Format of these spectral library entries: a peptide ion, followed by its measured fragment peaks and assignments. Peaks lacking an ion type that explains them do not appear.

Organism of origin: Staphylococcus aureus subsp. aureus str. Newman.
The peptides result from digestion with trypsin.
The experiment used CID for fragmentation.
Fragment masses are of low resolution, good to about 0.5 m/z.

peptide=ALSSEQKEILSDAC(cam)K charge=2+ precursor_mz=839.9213
307.16 16 y2
378.09 15 y3
493.27 21 y4
562.31 13 y5-H2O
580.24 100 y5
581.21 13 y5 13C
616.38 12 b6
686.88 12 b13(2+)
693.37 84 y6
694.41 28 y6 13C
704.63 36 y12(2+)
747.83 83 y13(2+)
804.25 30 y14(2+)
806.34 57 y7
830.79 86 prec-H2O(2+)
855.52 12 b8-H2O
873.49 46 b8
935.47 81 y8
936.56 21 y8 13C
986.43 78 b9
987.39 14 b9 13C
1063.57 57 y9
1064.66 25 y9 13C
1099.62 64 b10
1100.71 15 b10 13C
1186.70 21 b11
1191.76 32 y10
1192.64 16 y10 13C
1301.68 30 b12
1320.55 12 y11
1372.75 19 b13
1407.69 15 y12
1494.75 17 y13
ID confidence: 99%

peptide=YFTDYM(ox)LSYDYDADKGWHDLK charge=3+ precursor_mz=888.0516
283.21 5 a2
311.16 3 b2
674.33 4 y11(2+)
784.78 10 y19(3+)
834.09 8 y20(3+)
857.05 12 y14(2+)
913.71 11 y15(2+)
987.29 23 y16(2+)
1068.60 14 y17(2+)
1126.40 22 y18(2+)
1144.79 11 b18(2+)
1176.88 100 y19(2+)
1202.07 4 b19(2+)
ID confidence: 99%

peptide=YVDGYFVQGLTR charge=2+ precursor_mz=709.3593
235.11 15 a2
263.13 10 b2
276.09 5 y2
378.18 11 b3
435.25 6 b4
446.27 36 y4
556.43 4 y5-H2O
570.29 16 a5
574.37 49 y5
575.56 5 y5 13C
578.30 5 y10(2+)
580.29 5 b5-H2O
598.25 18 b5
655.39 4 y6-H2O
673.48 50 y6
674.49 6 y6 13C
700.24 33 prec-H2O(2+)
727.45 5 b6-H2O
745.36 11 b6
816.55 5 a7
820.54 100 y7
821.52 9 y7 13C
844.48 18 b7
954.54 4 b8-H2O
972.55 23 b8
973.66 4 b8 13C
983.66 19 y8
1040.62 21 y9
1137.71 4 y10-H2O
1142.64 9 b10
1155.64 78 y10
1156.63 13 y10 13C
1243.68 5 b11
ID confidence: 99%